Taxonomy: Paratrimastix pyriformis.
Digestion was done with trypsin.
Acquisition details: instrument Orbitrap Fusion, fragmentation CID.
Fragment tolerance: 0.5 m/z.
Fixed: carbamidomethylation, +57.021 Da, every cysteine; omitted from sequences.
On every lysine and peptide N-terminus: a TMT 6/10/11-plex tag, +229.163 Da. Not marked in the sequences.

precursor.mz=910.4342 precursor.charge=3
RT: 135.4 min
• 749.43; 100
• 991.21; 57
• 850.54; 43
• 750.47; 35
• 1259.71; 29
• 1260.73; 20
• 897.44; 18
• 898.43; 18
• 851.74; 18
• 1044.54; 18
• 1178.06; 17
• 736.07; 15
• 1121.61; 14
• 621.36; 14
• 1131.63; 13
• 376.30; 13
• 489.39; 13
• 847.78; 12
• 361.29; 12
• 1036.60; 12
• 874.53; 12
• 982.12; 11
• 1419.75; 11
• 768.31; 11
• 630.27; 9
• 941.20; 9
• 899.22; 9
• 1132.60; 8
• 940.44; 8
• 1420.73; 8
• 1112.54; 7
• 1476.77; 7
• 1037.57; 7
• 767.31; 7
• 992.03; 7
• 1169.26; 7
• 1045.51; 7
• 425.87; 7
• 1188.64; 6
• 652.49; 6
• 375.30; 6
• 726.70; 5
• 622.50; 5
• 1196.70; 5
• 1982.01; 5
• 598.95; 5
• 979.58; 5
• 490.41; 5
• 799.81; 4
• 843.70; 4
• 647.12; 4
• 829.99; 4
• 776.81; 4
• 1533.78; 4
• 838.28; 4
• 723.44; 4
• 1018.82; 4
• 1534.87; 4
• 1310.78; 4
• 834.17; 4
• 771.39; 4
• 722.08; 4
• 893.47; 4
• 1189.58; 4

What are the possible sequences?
{"MPYFEFSGACGGCGETPYLK": "near certain, 99%"}

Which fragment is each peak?
mz,ion
749.43,y4
991.21,b16^2
850.54,y5
750.47,y4 isotope
1259.71,b9
1260.73,b9 isotope
897.44,b5
851.74,y5 isotope
1044.54,b6
736.07,y11^2
621.36,b3
1131.63,b7
376.30,y1
489.39,y2
847.78,b13^2
361.29,b1
1036.60,y7
1419.75,b10
768.31,b4
630.27,b9^2
1132.60,b7 isotope
940.44,b15^2
1420.73,b10 isotope
1476.77,b11
1037.57,y7 isotope
767.31,b12^2
1045.51,b6 isotope
425.87,y5^2
1188.64,b8
652.49,y3
375.30,y4^2
622.50,b3 isotope
1196.70,y8
598.95,y8^2
979.58,y6
799.81,y13^2
843.70,y14^2
1533.78,b12
838.28,b13-H2O^2
1534.87,b12 isotope
1310.78,y10
771.39,y12^2
1189.58,b8 isotope

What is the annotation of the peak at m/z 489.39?
The m/z 489.39 peak is y2, meaning the last 2 residues (LK), charge 1+.

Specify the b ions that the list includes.
b1, b3, b4, b5, b6, b7, b8, b9, b10, b11, b12, b13, b15 and b16.

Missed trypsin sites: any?
It has none.